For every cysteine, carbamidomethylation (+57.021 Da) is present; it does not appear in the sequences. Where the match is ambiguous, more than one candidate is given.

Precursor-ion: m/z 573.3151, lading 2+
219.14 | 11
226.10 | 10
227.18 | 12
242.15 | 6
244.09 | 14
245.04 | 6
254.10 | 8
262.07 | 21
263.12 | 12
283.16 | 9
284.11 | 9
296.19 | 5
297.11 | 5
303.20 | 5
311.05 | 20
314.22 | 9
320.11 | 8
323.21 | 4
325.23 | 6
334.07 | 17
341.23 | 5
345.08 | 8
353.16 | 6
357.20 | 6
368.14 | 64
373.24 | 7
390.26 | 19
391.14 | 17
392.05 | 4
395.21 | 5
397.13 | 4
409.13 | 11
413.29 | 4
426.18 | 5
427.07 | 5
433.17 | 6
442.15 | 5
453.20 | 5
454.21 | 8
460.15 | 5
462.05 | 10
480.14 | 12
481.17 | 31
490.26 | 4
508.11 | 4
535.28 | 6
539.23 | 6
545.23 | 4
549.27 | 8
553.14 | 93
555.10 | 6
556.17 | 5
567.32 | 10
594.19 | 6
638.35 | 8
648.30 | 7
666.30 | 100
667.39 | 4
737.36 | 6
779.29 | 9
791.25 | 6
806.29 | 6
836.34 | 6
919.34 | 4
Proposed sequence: GPVSLLVAFDGA
ID confidence: confident
Not ruled out: nothing close
Mods: none | Chemical formula: C53H84N12O16 | Theoretical neutral mass: 1144.6128 Da | Precursor mass error: +2.5 ppm | Matched intensity: 32%
Peak labels:
a3 226.10
y3-H2O 244.09
b3 254.10
y3 262.07
b4-H2O 323.21
b4 341.23
y4 409.13
a5 426.18
b5 454.21
y5 480.14
b6-H2O 549.27
b6 567.32
a7 638.35
b7-H2O 648.30
b7 666.30
b7 iso1 667.39
b8 737.36

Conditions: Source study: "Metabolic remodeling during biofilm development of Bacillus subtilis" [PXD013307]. Sample: Bacillus subtilis subsp. subtilis NCIB 3610 = ATCC 6051 = DSM 10. Sample conditions: strain: NCIB 3610; material: pellicle biofilm cells; time: 28 h. The proteins were cleaved with trypsin. Fragmentation mode: HCD. Fragment m/z values are accurate only to about 0.5.